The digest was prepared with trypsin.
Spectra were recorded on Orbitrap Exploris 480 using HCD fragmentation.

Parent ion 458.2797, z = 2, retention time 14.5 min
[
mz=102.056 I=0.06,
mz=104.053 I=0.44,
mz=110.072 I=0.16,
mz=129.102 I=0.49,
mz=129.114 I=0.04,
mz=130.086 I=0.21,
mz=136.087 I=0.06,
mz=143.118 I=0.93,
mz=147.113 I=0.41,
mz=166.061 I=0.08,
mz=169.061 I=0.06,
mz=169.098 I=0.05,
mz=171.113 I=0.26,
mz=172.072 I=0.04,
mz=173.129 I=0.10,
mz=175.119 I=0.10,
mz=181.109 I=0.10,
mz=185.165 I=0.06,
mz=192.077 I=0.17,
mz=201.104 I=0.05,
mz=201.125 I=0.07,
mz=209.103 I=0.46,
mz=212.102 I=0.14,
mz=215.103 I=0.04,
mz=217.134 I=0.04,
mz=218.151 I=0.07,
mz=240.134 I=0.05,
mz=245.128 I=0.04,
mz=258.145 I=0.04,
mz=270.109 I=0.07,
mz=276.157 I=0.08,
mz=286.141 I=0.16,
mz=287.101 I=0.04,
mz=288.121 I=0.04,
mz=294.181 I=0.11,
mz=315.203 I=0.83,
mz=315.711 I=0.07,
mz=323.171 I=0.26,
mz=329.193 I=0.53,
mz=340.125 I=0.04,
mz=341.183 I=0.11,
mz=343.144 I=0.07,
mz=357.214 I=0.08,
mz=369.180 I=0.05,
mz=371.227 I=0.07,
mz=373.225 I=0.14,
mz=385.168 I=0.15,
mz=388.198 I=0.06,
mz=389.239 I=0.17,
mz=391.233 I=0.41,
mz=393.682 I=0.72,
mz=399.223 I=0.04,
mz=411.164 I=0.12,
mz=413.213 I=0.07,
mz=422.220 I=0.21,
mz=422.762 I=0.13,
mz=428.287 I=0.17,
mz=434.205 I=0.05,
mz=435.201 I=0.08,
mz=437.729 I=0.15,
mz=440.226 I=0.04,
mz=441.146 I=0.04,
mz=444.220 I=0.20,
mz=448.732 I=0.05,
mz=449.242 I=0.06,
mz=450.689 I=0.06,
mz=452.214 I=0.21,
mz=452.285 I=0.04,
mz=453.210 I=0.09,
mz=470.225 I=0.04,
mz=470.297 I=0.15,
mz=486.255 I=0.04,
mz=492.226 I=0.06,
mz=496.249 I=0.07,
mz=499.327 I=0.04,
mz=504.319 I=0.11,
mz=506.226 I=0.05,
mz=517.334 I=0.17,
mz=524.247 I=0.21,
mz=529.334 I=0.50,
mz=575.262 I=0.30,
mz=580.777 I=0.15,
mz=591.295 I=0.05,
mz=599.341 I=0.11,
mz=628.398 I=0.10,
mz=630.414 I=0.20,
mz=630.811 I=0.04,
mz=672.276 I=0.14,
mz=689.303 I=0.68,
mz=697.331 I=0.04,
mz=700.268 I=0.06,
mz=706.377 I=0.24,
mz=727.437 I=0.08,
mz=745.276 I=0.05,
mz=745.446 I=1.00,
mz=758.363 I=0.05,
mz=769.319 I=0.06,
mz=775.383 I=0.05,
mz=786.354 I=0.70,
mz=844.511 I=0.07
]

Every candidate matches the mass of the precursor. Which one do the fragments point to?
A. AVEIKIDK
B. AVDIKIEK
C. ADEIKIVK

Answer B: AVDIKIEK.

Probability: 99%
Fragment matches: 102.056 (immonium E), 129.102 (y1-H2O), 130.086 (y1-NH3), 143.118 (a2), 147.113 (y1), 171.113 (b2), 258.145 (a3), 276.157 (y2), 286.141 (b3), 315.711 (y5++), 357.214 (int DIK), 371.227 (y3-H2O), 373.225 (y6++), 389.239 (y3), 399.223 (b4), 422.762 (y7++), 470.297 (int DIKI), 499.327 (y4-H2O), 517.334 (y4), 630.414 (y5), 727.437 (y6-H2O), 745.446 (y6), 844.511 (y7)
Apparently also in the isolation window: MPNMDGPR, 2+, precursor 459.20. Ions: 175.119 (y1), 329.193 (y3), 343.144 (b3), 444.220 (y4), 575.262 (y5), 689.303 (y6), 786.354 (y7)